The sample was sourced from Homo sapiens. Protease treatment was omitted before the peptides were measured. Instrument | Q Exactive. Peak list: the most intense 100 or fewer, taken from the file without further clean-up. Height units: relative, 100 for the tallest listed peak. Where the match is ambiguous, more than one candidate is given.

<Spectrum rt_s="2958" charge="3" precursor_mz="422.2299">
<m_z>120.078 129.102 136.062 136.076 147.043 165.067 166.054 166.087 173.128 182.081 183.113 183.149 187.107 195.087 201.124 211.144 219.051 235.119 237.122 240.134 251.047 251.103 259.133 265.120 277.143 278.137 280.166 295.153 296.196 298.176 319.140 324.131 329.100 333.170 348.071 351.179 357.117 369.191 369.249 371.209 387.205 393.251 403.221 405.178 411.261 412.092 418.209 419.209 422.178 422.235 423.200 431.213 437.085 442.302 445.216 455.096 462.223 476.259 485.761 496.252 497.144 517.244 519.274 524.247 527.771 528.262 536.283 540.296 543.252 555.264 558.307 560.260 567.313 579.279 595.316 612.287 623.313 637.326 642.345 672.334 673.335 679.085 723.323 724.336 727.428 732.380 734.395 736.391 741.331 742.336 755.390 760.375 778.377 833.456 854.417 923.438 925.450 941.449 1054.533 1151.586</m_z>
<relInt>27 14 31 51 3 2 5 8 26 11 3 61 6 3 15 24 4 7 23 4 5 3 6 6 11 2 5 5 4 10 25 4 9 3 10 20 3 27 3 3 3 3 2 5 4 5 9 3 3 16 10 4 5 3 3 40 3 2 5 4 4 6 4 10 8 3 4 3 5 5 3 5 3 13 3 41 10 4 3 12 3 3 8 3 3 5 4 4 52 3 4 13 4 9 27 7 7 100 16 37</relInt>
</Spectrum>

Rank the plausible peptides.
LPLSIEGHVHY
Match confidence: almost certain
Alternative assignments: n/a

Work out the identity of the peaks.
136.076 [imm Y]; 173.128 [internal LS-28]; 182.081 [y1]; 183.113 [internal LS-18]; 183.149 [a2]; 195.087 [internal GH]; 201.124 [internal LS]; 211.144 [b2]; 278.137 [y4(2+)]; 280.166 [internal PLS-18]; 298.176 [internal PLS]; 319.140 [y2]; 324.131 [internal EGH]; 393.251 [b4-18]; 411.261 [b4]; 418.209 [y3]; 419.209 [y3 M+1]; 423.200 [internal EGHV]; 431.213 [internal GHVH]; 462.223 [y8-18(2+)]; 527.771 [y9(2+)]; 555.264 [y4]; 612.287 [y5]; 723.323 [y6-18]; 741.331 [y6]; 742.336 [y6 M+1]; 854.417 [y7]; 923.438 [y8-18]; 941.449 [y8]; 1054.533 [y9]; 1151.586 [y10]

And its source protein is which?
Serine/threonine-protein kinase ATR (ATR, Q13535), residues 2612 to 2622.